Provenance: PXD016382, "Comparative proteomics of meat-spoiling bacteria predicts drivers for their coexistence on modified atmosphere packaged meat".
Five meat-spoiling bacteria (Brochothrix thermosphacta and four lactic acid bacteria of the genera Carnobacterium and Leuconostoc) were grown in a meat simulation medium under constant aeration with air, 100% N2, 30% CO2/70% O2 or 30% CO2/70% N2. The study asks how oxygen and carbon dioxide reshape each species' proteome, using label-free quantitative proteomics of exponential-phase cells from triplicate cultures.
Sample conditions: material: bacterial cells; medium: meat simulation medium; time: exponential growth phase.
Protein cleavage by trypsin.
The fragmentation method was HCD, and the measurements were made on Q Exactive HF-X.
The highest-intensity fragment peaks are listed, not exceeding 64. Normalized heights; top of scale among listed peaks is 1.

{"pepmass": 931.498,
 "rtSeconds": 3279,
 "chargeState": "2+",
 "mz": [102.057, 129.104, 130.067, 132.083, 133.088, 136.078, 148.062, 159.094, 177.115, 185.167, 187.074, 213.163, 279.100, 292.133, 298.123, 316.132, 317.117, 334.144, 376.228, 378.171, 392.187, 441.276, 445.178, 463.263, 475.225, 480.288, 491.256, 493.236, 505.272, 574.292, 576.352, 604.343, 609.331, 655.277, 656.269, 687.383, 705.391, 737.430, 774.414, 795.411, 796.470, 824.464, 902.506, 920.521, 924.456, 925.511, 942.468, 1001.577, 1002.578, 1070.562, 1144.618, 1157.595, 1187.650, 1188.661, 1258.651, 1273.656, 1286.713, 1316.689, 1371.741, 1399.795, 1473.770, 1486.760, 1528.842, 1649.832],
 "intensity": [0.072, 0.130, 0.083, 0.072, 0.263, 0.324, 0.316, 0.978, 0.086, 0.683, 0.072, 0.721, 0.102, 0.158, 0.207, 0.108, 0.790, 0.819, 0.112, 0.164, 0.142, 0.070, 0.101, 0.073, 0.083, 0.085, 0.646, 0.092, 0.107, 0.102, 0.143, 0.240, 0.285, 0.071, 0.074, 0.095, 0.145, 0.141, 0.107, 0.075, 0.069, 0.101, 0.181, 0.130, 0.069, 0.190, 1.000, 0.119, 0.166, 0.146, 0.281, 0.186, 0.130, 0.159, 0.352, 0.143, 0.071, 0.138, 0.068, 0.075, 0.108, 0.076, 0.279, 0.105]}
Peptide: IVYDITSKPPATIEWE [99%]
Formula: C87H132N18O27
Explained intensity: 68%
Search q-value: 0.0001
Protein: GMP synthase [glutamine-hydrolyzing] (guaA, A0AAW9K3B7)
Species: Carnobacterium maltaromaticum
Measured neutral mass: 1860.981 Da
Peak assignments:
mz,ion
942.468,y8
159.094,immonium W
334.144,y2
213.163,b2
185.167,a2
491.256,b4
1258.651,y11
136.078,immonium Y
148.062,y1
609.331,int(PPATIE)
1528.842,b14
604.343,b5
1157.595,y10
902.506,b8-H2O
378.171,int(VYD)
1070.562,y9
705.391,b6
392.187,int(YDI)
920.521,b8
376.228,b3
316.132,y2-H2O
774.414,b7-H2O
1649.832,y14
279.100,int(YD)
445.178,y3-H2O
687.383,b6-H2O
493.236,int(YDIT)
480.288,int(PPATI)
1486.760,y13
1399.795,b13
463.263,a4
102.057,immonium E
1286.713,b12
924.456,y8-H2O
1371.741,y12